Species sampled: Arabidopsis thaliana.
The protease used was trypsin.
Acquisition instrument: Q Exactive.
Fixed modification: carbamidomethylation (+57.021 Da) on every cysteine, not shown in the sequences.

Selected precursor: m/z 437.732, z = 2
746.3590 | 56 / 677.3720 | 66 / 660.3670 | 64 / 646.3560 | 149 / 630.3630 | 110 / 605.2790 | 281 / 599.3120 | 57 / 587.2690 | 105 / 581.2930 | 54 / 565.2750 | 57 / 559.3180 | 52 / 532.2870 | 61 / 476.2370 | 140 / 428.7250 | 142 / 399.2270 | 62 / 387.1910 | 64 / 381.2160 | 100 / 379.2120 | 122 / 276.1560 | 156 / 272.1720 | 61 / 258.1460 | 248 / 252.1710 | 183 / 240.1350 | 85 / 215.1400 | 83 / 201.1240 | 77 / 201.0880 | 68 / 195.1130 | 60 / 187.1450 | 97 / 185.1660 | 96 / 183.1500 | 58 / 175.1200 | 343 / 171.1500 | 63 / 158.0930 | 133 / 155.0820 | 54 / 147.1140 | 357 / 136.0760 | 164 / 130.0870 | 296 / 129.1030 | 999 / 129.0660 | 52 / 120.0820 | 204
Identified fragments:
y1	147.1140
y2	276.1560
y4	476.2370
b4	399.2270
b6	599.3120
y1-18	129.1030
y1-17	130.0870
y2-18	258.1460
y3-18	387.1910
b4-18	381.2160
b6-18	581.2930
parent-18^2+	428.7250
What it could be:
- DALVAEEK	highly likely, 90%
Modifications: none | Molecular formula: C37H63N9O15 | Backbone bonds with an ion: 3 of 7 | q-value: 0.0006